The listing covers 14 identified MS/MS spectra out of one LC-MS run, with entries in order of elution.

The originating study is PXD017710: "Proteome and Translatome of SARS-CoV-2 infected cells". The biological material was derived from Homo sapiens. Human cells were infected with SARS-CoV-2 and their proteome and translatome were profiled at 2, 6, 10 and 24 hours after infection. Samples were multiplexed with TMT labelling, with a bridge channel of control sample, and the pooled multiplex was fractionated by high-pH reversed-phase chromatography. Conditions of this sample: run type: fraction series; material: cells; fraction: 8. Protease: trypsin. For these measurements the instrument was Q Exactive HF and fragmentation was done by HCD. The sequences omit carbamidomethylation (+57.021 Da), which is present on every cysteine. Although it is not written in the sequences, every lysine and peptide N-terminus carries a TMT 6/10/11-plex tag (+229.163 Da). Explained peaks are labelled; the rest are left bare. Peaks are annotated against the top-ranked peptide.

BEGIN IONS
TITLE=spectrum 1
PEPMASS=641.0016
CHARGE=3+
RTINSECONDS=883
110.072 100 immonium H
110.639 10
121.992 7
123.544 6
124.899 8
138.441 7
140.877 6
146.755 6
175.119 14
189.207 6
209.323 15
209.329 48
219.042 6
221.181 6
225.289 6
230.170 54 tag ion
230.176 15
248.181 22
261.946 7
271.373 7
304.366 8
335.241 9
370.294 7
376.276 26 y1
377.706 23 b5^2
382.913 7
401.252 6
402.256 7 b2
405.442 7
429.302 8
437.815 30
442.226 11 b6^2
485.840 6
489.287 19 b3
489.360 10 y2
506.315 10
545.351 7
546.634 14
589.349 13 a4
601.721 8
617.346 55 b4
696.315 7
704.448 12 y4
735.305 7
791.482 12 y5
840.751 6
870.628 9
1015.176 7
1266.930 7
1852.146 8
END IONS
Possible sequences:
1) ATSQHECSSSQLK (0.99)

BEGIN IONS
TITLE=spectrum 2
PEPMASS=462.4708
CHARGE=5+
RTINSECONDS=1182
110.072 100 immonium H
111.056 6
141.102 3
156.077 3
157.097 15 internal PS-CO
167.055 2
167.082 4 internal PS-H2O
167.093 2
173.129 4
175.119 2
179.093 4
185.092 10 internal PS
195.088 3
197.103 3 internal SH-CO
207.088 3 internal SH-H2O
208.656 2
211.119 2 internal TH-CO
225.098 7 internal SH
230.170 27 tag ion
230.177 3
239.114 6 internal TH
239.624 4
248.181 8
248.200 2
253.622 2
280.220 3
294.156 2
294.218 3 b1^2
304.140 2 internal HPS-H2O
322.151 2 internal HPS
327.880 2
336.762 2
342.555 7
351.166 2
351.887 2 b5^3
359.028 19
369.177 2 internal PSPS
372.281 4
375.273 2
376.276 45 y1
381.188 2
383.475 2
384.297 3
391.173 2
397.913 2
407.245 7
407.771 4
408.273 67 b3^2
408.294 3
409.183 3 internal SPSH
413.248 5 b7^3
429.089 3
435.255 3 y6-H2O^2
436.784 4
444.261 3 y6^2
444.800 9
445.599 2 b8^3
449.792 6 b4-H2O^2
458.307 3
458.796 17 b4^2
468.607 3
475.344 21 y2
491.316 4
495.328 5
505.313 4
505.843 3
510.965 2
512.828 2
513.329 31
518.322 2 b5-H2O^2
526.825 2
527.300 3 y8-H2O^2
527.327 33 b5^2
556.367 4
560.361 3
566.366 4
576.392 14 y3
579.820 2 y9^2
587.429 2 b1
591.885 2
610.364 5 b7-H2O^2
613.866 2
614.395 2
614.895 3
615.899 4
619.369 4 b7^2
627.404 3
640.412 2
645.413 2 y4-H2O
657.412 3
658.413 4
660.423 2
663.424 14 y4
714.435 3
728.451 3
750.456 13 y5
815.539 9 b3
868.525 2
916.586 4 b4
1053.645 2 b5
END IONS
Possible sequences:
1) KIDTHPSPSHSSTVK (0.99)

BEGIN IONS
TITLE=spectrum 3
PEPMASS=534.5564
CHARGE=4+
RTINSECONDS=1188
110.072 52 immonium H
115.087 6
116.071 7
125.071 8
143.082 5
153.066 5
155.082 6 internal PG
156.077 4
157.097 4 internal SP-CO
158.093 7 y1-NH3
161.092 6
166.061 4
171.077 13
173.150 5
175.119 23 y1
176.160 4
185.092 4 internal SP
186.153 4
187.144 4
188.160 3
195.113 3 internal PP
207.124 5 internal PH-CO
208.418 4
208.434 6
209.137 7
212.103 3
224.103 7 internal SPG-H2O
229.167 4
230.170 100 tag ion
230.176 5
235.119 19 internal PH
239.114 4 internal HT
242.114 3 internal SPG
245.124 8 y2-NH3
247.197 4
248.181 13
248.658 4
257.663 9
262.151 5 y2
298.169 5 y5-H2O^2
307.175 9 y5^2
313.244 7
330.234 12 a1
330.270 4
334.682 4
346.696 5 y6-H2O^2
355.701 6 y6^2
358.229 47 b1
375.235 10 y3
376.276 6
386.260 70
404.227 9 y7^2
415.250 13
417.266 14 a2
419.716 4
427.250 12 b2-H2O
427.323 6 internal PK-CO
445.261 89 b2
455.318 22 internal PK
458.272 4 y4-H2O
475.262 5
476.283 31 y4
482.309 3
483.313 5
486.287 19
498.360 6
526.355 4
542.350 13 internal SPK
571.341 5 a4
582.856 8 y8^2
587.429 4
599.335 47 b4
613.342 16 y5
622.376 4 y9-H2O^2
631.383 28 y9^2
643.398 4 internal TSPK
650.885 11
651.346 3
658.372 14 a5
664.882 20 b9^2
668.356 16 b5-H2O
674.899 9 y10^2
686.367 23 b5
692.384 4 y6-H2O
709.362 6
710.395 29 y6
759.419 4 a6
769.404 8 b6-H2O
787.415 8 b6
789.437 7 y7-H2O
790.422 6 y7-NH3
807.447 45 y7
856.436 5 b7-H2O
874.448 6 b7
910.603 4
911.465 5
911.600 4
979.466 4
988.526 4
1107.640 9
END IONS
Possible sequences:
1) QSPGSTSPKPPHTLSR (0.99)

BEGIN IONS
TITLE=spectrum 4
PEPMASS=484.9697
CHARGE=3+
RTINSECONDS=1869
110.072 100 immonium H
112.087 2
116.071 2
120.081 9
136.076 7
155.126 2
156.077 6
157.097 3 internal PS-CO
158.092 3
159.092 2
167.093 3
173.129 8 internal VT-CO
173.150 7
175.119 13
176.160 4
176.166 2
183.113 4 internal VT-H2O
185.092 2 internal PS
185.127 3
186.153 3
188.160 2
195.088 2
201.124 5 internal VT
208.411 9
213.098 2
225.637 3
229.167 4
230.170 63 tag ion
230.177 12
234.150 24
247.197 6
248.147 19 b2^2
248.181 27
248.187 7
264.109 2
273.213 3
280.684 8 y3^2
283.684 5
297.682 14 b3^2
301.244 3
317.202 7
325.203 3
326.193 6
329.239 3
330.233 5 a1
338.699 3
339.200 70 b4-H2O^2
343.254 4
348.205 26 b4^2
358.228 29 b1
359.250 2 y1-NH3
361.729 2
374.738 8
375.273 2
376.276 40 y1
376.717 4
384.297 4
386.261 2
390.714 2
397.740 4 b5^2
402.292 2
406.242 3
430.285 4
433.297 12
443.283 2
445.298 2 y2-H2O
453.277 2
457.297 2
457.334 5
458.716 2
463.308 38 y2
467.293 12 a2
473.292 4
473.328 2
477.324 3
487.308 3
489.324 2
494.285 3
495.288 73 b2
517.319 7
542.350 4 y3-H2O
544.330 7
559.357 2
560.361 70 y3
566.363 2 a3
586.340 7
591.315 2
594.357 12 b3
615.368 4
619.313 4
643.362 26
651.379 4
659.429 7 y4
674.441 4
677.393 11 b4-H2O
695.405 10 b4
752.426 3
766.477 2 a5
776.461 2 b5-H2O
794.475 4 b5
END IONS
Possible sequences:
1) QHVTVVPSK (0.99)

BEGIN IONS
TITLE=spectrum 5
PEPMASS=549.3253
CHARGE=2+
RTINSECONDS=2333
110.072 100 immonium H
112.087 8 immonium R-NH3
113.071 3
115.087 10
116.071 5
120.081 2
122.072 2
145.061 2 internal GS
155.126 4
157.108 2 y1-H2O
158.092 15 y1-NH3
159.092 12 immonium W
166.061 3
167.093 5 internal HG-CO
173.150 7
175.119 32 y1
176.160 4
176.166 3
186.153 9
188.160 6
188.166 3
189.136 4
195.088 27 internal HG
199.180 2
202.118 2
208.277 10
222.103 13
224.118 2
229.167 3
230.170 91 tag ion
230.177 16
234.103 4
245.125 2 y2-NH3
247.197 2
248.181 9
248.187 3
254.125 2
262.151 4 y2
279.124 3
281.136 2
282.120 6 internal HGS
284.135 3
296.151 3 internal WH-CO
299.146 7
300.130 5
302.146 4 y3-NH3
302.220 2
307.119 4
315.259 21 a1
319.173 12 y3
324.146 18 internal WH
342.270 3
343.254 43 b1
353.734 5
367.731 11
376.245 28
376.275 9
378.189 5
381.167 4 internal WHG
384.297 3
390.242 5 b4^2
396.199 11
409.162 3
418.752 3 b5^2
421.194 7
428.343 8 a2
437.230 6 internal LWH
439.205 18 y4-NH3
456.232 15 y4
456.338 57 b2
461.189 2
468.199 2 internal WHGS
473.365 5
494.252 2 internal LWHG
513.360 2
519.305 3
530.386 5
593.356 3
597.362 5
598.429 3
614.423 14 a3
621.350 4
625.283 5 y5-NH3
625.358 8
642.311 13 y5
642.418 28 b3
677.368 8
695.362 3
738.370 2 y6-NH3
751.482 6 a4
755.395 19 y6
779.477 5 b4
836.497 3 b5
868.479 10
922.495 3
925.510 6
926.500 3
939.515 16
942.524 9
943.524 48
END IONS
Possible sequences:
1) LLWHGSR (0.99)

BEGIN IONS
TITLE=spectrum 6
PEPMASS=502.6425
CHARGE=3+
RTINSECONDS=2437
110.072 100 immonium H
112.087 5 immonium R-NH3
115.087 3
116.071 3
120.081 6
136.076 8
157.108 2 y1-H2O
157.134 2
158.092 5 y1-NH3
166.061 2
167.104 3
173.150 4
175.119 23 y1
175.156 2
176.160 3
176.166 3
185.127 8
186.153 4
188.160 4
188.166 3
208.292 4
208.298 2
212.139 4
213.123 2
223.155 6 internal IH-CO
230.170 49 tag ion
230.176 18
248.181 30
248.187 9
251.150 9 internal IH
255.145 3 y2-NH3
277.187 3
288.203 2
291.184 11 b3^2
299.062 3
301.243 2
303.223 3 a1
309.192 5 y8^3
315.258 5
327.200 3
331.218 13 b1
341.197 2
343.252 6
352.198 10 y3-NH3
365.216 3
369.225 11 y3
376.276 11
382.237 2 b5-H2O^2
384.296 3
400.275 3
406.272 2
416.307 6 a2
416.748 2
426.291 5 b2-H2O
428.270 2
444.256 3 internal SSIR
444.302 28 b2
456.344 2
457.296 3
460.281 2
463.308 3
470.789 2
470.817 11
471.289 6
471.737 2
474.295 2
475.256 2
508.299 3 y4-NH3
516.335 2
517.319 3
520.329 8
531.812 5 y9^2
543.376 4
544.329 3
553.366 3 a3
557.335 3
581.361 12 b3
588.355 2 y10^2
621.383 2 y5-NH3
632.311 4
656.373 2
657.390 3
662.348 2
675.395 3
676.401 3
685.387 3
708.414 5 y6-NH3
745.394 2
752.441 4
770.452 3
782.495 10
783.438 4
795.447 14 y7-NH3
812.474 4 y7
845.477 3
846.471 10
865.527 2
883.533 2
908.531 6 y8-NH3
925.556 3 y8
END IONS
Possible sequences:
1) TIHLSSIRPPR (0.99)

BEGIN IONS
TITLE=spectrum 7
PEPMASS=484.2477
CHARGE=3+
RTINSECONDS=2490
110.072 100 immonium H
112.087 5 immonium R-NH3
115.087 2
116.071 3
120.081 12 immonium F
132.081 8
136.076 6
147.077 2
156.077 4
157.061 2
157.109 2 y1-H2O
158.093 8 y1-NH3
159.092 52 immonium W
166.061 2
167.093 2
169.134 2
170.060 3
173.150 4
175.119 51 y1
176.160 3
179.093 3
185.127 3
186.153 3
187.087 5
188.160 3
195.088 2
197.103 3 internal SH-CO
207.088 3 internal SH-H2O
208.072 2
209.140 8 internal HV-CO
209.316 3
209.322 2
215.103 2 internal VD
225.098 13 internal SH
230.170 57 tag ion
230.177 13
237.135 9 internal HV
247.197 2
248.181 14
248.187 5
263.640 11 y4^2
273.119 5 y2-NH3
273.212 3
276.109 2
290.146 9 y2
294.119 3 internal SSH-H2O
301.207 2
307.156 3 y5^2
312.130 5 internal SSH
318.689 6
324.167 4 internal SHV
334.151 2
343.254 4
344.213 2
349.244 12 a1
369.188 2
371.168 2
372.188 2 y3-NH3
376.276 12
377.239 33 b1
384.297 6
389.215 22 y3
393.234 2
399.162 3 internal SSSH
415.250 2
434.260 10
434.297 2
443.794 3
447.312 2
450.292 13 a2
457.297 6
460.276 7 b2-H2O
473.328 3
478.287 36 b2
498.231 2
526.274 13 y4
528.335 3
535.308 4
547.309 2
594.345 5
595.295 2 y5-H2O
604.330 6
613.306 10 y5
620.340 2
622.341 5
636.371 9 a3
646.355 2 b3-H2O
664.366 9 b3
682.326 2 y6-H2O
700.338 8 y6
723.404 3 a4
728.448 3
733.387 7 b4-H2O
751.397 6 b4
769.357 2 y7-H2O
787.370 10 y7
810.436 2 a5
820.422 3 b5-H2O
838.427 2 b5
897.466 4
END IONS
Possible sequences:
1) FTWSSSHVDR (0.99)

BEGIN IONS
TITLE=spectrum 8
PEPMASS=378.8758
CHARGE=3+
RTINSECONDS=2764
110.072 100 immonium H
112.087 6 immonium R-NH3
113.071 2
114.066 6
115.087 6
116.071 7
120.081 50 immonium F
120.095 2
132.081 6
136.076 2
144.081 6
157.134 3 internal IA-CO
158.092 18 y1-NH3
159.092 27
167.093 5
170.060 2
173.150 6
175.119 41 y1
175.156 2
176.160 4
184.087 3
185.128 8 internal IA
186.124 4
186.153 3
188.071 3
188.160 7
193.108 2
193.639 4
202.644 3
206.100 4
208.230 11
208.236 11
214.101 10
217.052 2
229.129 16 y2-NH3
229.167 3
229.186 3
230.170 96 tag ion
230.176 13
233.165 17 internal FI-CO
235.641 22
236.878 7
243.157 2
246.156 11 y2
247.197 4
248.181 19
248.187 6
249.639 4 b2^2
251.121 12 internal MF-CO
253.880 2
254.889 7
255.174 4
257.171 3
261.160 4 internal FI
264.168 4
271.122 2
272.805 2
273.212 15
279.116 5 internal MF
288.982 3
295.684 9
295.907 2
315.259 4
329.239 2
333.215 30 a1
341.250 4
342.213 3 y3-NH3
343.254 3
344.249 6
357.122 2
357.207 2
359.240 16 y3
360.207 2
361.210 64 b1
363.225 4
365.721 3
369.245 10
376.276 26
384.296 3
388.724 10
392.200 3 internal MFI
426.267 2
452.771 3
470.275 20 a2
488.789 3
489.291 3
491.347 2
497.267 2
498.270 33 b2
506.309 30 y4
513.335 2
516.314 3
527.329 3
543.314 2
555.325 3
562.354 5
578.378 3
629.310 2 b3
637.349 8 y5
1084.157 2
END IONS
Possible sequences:
1) MHMFIAR (0.99)

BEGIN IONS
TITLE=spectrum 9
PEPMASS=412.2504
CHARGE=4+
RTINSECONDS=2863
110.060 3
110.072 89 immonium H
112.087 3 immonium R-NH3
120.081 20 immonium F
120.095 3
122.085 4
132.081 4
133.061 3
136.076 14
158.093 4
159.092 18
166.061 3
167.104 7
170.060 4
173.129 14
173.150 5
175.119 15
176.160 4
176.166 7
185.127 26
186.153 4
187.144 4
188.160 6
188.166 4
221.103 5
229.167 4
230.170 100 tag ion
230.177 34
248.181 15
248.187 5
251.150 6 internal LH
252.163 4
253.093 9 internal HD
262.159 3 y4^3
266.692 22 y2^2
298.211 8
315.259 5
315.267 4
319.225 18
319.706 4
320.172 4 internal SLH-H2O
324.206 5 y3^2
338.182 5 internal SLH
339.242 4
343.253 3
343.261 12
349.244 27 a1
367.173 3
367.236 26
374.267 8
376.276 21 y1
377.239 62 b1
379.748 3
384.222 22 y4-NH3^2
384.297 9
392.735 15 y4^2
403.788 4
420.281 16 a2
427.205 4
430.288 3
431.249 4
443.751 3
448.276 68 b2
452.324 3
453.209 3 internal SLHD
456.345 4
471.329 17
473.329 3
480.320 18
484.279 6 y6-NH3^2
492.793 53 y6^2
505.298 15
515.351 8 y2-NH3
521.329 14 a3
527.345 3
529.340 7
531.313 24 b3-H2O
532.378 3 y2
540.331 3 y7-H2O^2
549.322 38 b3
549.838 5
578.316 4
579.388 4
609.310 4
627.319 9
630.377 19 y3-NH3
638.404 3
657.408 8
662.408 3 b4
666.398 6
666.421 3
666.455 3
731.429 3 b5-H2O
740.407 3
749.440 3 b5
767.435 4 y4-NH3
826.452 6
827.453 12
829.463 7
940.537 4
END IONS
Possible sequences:
1) FATLSLHDRK (0.99)

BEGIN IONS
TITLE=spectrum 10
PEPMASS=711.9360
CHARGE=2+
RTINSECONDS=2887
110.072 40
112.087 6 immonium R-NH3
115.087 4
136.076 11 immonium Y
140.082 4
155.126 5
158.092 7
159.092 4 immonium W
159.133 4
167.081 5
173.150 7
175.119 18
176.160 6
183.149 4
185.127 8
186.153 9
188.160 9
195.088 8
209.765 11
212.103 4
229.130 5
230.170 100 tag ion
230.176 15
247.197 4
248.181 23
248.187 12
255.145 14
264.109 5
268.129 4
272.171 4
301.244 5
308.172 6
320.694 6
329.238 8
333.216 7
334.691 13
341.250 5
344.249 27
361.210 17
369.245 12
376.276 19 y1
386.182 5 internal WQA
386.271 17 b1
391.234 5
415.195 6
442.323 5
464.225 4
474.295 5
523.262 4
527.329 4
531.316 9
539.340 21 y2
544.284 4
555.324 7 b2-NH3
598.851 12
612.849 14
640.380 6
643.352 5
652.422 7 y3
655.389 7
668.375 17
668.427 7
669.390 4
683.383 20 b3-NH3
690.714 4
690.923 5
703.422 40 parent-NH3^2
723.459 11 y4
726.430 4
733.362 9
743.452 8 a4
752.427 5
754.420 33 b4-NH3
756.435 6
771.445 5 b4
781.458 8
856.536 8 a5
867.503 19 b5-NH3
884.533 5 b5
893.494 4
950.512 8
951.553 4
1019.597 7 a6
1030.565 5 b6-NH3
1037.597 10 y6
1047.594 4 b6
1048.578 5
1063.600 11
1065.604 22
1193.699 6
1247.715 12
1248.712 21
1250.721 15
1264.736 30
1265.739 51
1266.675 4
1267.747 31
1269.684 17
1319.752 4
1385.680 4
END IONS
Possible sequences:
1) RWQAIYK (0.99)
Probable second peptide in the scan: MLGHLVSNAPR (2+, m/z 712.41): y1 175.119, y2 272.171, b2 474.295, b3 531.316, y5 544.284, y6 643.352, b4 668.375, y7 756.435, b5 781.458, y8 893.494, y9 950.512, y10 1063.600

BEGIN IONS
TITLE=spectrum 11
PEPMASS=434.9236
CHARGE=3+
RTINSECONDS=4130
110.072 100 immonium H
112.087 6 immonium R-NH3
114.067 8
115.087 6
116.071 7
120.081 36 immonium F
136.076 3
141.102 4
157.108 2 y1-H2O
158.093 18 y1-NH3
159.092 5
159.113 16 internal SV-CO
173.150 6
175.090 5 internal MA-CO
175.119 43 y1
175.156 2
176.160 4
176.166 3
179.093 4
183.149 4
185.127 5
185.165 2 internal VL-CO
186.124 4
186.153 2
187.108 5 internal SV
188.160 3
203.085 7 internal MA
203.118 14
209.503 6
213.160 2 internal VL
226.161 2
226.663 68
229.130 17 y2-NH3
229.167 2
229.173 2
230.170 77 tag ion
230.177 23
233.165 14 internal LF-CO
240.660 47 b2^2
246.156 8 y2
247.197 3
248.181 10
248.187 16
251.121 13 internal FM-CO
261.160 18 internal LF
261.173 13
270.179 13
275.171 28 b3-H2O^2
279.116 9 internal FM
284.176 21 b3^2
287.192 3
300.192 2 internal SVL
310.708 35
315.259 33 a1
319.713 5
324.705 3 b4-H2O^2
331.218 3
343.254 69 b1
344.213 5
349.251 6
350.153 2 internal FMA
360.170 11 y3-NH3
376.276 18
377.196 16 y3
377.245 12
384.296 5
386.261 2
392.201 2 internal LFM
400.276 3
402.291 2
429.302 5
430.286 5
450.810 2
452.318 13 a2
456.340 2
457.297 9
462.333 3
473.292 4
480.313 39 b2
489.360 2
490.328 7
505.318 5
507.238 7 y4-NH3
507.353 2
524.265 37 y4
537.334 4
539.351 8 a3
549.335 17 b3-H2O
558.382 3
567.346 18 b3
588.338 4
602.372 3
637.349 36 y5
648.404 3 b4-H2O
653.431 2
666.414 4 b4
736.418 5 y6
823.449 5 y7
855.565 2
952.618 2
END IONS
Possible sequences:
1) LHSVLFMAR (0.99)

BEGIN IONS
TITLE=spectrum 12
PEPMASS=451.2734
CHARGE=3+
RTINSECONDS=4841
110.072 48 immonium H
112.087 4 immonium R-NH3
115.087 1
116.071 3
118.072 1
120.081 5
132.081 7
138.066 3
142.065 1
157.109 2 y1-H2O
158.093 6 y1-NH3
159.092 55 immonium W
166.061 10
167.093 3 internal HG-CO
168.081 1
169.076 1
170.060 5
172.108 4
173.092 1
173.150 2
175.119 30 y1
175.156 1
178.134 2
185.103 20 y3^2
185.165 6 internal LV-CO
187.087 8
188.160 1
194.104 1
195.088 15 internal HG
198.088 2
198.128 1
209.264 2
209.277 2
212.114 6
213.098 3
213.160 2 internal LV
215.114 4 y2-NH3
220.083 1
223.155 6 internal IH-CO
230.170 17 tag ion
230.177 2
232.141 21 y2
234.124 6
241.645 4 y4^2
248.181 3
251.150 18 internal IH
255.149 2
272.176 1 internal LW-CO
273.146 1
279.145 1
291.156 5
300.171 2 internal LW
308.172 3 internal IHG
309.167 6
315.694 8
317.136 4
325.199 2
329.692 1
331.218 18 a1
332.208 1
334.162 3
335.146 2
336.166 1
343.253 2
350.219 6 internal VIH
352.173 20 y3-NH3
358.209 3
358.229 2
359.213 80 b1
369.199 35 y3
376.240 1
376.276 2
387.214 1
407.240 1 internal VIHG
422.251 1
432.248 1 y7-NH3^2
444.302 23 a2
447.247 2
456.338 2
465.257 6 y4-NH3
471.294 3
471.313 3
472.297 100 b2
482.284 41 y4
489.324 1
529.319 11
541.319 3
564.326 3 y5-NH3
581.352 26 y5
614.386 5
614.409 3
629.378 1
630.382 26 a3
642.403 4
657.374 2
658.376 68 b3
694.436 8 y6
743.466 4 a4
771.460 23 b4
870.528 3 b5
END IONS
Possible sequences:
1) ELWLVIHGR (0.99)

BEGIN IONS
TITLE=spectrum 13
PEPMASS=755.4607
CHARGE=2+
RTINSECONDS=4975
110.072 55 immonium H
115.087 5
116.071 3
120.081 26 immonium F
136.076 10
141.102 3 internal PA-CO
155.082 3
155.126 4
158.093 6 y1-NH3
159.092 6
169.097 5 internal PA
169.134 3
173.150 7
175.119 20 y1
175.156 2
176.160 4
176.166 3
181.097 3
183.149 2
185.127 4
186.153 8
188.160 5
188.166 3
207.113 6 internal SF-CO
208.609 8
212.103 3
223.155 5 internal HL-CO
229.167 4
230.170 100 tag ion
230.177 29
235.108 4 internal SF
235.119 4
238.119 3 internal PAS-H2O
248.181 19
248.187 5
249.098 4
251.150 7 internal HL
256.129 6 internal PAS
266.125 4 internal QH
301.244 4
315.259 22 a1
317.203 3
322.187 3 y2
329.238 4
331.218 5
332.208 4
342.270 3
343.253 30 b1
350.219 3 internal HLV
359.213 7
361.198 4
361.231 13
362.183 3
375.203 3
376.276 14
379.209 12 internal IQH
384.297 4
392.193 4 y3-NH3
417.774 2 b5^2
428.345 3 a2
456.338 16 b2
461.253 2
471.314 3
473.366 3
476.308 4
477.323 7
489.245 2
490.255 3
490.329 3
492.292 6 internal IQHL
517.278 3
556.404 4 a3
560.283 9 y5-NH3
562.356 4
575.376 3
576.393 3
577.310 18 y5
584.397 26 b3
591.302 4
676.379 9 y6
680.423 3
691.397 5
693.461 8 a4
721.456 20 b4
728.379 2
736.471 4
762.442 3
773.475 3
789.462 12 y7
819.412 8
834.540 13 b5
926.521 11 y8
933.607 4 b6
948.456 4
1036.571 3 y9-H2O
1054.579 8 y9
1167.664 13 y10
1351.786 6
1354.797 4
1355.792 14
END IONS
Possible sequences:
1) IIQHLVPASFR (0.99)

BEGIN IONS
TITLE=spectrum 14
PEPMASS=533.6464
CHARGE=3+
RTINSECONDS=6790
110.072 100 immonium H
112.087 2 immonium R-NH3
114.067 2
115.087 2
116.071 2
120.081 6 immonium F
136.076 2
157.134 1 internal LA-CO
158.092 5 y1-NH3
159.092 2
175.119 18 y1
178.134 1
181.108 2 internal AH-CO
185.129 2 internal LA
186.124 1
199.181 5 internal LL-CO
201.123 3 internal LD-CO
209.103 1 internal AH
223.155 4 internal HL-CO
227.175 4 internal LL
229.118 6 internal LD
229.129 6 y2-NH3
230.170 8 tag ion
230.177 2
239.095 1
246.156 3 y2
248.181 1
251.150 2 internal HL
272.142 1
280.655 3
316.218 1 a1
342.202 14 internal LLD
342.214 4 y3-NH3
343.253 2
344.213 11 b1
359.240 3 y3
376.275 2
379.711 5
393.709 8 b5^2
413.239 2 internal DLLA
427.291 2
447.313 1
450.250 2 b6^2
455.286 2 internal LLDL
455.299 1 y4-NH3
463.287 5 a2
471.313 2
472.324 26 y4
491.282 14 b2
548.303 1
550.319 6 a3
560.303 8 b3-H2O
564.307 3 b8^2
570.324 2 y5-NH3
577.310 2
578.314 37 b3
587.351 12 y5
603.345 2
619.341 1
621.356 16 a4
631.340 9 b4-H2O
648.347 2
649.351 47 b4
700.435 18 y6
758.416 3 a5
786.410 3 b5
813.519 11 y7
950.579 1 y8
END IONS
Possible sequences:
1) NFSAHLLDLLAR (0.99)